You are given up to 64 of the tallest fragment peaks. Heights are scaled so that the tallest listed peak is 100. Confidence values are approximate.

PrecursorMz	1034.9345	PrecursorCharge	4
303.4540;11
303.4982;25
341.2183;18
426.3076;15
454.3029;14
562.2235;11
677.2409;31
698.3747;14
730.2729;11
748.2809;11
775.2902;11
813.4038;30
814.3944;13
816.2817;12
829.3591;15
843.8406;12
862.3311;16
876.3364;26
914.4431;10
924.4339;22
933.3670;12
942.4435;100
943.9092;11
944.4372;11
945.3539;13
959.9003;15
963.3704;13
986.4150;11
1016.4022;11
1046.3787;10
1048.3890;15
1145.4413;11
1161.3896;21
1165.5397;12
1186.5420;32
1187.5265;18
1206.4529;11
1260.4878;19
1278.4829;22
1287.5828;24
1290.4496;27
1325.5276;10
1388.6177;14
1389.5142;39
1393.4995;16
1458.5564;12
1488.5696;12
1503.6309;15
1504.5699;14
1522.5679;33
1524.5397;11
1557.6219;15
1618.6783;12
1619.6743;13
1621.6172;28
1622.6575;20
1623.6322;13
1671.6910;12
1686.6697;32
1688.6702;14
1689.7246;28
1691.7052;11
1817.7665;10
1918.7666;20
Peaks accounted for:
b4	341.22
a5	426.31
b5	454.30
int PM[Oxidation]TTDD	677.24
b7	698.37
y6	775.29
b8	813.40
y7	862.33
a9	914.44
b9-H2O	924.43
y8	933.37
b9	942.44
y17++	959.90
y18-H2O++	986.42
y9	1048.39
b11	1186.54
y11-H2O	1260.49
y11	1278.48
b12	1287.58
b13	1388.62
y12	1393.50
y13-CH4SO	1458.56
b14	1503.63
y13	1522.57
y14-CH4SO	1557.62
b15	1618.68
b15 M+1	1619.67
y14	1621.62
b16-H2O	1671.69
b16	1689.72
b17	1817.77
y17	1918.77
Best match: LGLGIDEDEPM[Oxidation]TTDDAQSAGDAPSLVEDTEDASHM[Oxidation]EEVD (0.99)
Modifications: oxidation on M11 and oxidation on M35
Theoretical neutral mass: 4135.7005 Da
Precursor error: +2.0 ppm
Bonds covered: 21 of 38
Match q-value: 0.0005
From protein: Heat shock protein 83 (Hsp83, P02828)
Species: Drosophila melanogaster

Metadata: The analysed material came from Drosophila melanogaster. Sample conditions: material: cultured cells; medium: Schneider's Drosophila medium; time: 48 h. The sample was digested using trypsin. Mass spectrometer Q Exactive HF, fragmentation HCD.